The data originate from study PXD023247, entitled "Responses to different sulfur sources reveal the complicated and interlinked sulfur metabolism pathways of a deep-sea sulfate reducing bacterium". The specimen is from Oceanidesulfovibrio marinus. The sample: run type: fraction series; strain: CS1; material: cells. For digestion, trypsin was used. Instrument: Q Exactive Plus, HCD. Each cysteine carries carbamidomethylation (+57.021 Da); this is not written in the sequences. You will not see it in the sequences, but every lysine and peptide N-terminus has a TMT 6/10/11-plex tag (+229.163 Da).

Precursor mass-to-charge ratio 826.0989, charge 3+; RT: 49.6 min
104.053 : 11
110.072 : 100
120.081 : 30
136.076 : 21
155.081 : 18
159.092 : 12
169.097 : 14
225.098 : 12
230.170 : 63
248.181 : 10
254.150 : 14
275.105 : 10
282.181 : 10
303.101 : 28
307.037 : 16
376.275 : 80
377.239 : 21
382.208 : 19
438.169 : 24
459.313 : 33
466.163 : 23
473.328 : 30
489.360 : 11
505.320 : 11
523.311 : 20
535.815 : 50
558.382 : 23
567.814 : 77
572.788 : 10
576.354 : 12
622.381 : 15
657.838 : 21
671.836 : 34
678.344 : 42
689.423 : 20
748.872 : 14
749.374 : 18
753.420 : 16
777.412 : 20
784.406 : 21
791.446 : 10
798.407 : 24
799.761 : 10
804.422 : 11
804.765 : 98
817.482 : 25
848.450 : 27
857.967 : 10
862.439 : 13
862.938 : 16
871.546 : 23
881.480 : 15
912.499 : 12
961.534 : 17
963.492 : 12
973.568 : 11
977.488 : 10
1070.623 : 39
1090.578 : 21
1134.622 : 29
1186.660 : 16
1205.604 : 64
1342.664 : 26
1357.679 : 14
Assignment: FWDVALEDHPGVQMVM[Oxidation]K [0.99]
Formula: C107[13C]8H176N24[15N]2O30S2
Theoretical neutral mass: 2475.2696 Da
Protein: sulfate adenylyltransferase (sat, A0A6P1ZKR7)
Protein positions: 144-160
Species: Oceanidesulfovibrio marinus
Observed mass: 2475.275 Da
Fragment assignments:
376.275	y(1)
523.311	y(2)
622.381	y(3)
753.420	y(4)
881.480	y(5)
1134.622	y(8)
567.814	y(8)++
377.239	b(1)
678.344	b(3)
777.412	b(4)
848.450	b(5)
961.534	b(6)
1090.578	b(7)
1205.604	b(8)
1342.664	b(9)
671.836	b(9)++
748.872	b(11)++
798.407	b(12)++
862.439	b(13)++
977.488	b(15)++
459.313	y(2)-CH4SO
558.382	y(3)-CH4SO
689.423	y(4)-CH4SO
817.482	y(5)-CH4SO
973.568	y(7)-CH4SO
1070.623	y(8)-CH4SO
535.815	y(8)-CH4SO++
749.374	y(11)-H2O++
804.765	prec-CH4SO+++
155.081	internal PG
254.150	internal PGV
382.208	internal PGVQ
104.053	immonium M
110.072	immonium H
120.081	immonium F
159.092	immonium W
230.170	tag ion
862.938	b(13)++ M+1